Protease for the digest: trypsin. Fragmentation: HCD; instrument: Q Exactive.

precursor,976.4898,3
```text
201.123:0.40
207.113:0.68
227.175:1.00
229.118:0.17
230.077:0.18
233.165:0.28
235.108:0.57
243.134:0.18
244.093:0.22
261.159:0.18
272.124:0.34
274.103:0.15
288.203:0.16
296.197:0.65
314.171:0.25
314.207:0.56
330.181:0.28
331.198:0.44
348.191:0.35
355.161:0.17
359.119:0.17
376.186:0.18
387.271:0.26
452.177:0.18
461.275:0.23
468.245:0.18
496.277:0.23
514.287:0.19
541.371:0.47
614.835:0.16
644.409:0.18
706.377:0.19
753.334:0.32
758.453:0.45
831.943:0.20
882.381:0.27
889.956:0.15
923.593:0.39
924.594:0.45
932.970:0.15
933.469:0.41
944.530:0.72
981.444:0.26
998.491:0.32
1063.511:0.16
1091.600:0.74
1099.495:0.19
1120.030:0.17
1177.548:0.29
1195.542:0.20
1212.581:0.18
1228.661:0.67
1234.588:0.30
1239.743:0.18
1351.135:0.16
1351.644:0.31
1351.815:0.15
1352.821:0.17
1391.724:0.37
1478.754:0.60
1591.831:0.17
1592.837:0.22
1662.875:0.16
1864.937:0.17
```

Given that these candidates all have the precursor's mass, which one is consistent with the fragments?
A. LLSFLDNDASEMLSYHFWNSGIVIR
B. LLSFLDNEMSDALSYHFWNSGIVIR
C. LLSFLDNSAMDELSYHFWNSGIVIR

Answer: B
The matched b and y ions number 17 for A, 23 for B and 17 for C.

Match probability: 99%
Peak identities: 201.123 = int. LS | 207.113 = int. SF-CO | 227.175 = b2 | 229.118 = int. LD | 230.077 = int. DN | 233.165 = int. FL-CO | 235.108 = int. SF | 244.093 = int. NE | 261.159 = int. FL | 274.103 = int. SDA | 288.203 = y2 | 296.197 = b3-H2O | 314.207 = b3 | 330.181 = int. LSF-H2O | 348.191 = int. LSF | 359.119 = int. DNE | 376.186 = int. FLD | 387.271 = y3 | 461.275 = b4 | 614.835 = y10++ | 644.409 = y6 | 758.453 = y7 | 831.943 = y14++ | 932.970 = y16++ | 944.530 = y8 | 998.491 = y17++ | 1063.511 = b9 | 1091.600 = y9 | 1120.030 = y19++ | 1177.548 = y20++ | 1228.661 = y10 | 1351.135 = y23++ | 1351.644 = y23++ isotope | 1391.724 = y11 | 1478.754 = y12 | 1591.831 = y13 | 1592.837 = y13 isotope | 1662.875 = y14 | 1864.937 = y16